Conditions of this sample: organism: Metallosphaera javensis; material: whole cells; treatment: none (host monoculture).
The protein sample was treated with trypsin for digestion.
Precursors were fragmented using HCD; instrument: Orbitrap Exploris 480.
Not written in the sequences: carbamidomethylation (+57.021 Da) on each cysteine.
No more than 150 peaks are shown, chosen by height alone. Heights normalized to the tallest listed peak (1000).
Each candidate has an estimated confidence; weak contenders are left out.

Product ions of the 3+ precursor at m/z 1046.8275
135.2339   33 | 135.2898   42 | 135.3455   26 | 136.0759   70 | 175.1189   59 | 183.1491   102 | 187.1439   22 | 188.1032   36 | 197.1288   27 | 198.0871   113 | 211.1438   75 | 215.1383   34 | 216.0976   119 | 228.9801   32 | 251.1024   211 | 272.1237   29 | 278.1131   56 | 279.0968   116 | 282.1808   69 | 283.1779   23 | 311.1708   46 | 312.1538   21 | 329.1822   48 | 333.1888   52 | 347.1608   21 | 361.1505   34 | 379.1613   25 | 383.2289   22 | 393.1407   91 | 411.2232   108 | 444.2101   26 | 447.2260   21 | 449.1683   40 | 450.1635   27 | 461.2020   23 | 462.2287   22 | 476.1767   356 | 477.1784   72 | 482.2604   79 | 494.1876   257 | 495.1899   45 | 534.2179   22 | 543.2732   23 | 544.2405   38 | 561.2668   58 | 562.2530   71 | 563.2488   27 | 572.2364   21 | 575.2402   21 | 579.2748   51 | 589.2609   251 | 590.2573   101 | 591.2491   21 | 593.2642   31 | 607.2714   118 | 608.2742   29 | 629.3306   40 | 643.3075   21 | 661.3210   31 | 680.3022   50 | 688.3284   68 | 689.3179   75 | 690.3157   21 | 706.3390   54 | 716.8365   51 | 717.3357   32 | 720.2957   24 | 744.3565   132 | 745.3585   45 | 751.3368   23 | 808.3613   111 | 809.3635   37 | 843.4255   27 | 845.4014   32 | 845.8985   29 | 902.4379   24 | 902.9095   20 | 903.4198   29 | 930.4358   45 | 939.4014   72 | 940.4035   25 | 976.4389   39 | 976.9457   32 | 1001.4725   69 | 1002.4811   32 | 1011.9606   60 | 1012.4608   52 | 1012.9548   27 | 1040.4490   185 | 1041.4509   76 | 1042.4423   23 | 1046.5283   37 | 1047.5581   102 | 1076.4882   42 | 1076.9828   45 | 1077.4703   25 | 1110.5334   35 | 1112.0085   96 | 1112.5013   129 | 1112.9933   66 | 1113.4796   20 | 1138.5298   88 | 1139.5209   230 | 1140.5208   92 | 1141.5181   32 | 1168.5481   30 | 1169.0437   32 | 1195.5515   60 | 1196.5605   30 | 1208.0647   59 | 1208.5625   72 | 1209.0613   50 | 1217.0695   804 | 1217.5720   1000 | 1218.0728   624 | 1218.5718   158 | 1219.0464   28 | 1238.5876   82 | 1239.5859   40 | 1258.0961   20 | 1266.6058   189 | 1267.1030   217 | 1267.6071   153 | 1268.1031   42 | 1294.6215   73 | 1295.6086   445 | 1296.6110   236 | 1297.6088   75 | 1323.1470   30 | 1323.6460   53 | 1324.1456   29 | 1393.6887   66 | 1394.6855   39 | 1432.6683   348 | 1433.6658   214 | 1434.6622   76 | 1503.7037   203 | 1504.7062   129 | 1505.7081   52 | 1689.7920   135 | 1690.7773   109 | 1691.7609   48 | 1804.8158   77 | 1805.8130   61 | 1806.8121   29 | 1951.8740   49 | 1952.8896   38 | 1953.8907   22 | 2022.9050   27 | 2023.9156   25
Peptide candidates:
#1 DYNTLVPIAEAFDWGHGVITMGASMESAR | good
PTMs: none
Monoisotopic mass: 3137.4587 Da
Explained intensity: 74%
Backbone bonds with an ion: 22 of 28
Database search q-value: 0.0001
Neutral mass: 3137.461 Da
Order taken from the database: D1-Y2, G15-I19, S27-A28
Assignments: 175.1189 -> y1 | 333.1888 -> y3 | 462.2287 -> y4 | 593.2642 -> y5 | 680.3022 -> y6 | 751.3368 -> y7 | 808.3613 -> y8 | 939.4014 -> y9 | 1040.4490 -> y10 | 1503.7037 -> y15 | 1689.7920 -> y16 | 845.4014 -> y16++ | 1804.8158 -> y17 | 902.9095 -> y17++ | 1951.8740 -> y18 | 976.4389 -> y18++ | 2022.9050 -> y19 | 1011.9606 -> y19++ | 1076.4882 -> y20++ | 1112.0085 -> y21++ | 1168.5481 -> y22++ | 1217.0695 -> y23++ | 1266.6058 -> y24++ | 1323.1470 -> y25++ | 279.0968 -> b2 | 393.1407 -> b3 | 494.1876 -> b4 | 607.2714 -> b5 | 706.3390 -> b6 | 461.2020 -> y9-H2O++ | 1208.0647 -> y23-H2O++ | 476.1767 -> b4-H2O | 589.2609 -> b5-H2O | 688.3284 -> b6-H2O | 689.3179 -> b6-NH3 | 1432.6683 -> b13-NH3 | 251.1024 -> a2 | 579.2748 -> a5 | 183.1491 -> PI-CO internal | 187.1439 -> TL-CO internal | 188.1032 -> NT-CO internal | 197.1288 -> VP internal | 198.0871 -> NT-H2O internal | 211.1438 -> PI internal | 215.1383 -> TL internal | 216.0976 -> NT internal | 272.1237 -> AEA internal | 278.1131 -> YN internal | 282.1808 -> PIA internal | 311.1708 -> NTL-H2O internal | 329.1822 -> NTL internal | 361.1505 -> YNT-H2O internal | 379.1613 -> YNT internal | 411.2232 -> PIAE internal | 482.2604 -> PIAEA internal | 629.3306 -> PIAEAF internal | 136.0759 -> Y immonium | 477.1784 -> b4-H2O isotope | 495.1899 -> b4 isotope | 608.2742 -> b5 isotope | 690.3157 -> b6-NH3 isotope | 809.3635 -> y8 isotope | 845.8985 -> y16++ isotope | 940.4035 -> y9 isotope | 976.9457 -> y18++ isotope | 1012.4608 -> y19++ isotope | 1012.9548 -> y19++ 2nd isotope | 1041.4509 -> y10 isotope | 1076.9828 -> y20++ isotope | 1112.5013 -> y21++ isotope | 1112.9933 -> y21++ 2nd isotope | 1169.0437 -> y22++ isotope | 1208.5625 -> y23-H2O++ isotope | 1209.0613 -> y23-H2O++ 2nd isotope | 1217.5720 -> y23++ isotope | 1218.0728 -> y23++ 2nd isotope | 1218.5718 -> y23++ 3rd isotope | 1267.1030 -> y24++ isotope | 1267.6071 -> y24++ 2nd isotope | 1268.1031 -> y24++ 3rd isotope | 1323.6460 -> y25++ isotope | 1324.1456 -> y25++ 2nd isotope | 1433.6658 -> b13-NH3 isotope | 1434.6622 -> b13-NH3 2nd isotope | 1504.7062 -> y15 isotope | 1505.7081 -> y15 2nd isotope | 1805.8130 -> y17 isotope | 1806.8121 -> y17 2nd isotope | 1952.8896 -> y18 isotope | 1953.8907 -> y18 2nd isotope | 2023.9156 -> y19 isotope